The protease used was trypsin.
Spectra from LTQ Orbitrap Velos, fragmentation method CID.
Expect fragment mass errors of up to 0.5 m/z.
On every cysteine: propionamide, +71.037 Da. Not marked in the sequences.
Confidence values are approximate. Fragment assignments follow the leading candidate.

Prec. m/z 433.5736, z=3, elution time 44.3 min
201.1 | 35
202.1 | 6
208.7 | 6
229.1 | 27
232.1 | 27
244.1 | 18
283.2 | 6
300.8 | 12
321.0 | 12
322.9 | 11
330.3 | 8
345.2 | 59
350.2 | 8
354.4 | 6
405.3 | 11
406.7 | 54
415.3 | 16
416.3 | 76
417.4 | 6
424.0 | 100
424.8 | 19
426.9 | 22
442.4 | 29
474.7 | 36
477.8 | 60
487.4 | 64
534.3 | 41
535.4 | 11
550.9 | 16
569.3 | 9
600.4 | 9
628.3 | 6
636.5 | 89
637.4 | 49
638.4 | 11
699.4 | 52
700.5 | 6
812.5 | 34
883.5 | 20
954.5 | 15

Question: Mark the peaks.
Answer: y2 +GR 232.1, y3 +I 345.2, y4 +A 416.3, y4²⁺ 208.7, y5 +A 487.4, y5²⁺ 244.1, y6 +L 600.4, y6²⁺ 300.8, y11²⁺ 550.9, b6 628.3, b7 +A 699.4, b7²⁺ 350.2, b8 +L 812.5, b8²⁺ 406.7, b9 +A 883.5, b9²⁺ 442.4, b10 +A 954.5, b10²⁺ 477.8, b11²⁺ +I 534.3, y4 13C 417.4, b7 13C 700.5

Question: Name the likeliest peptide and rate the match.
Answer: VVGQDEALAAIGR
Estimated confidence: 0.99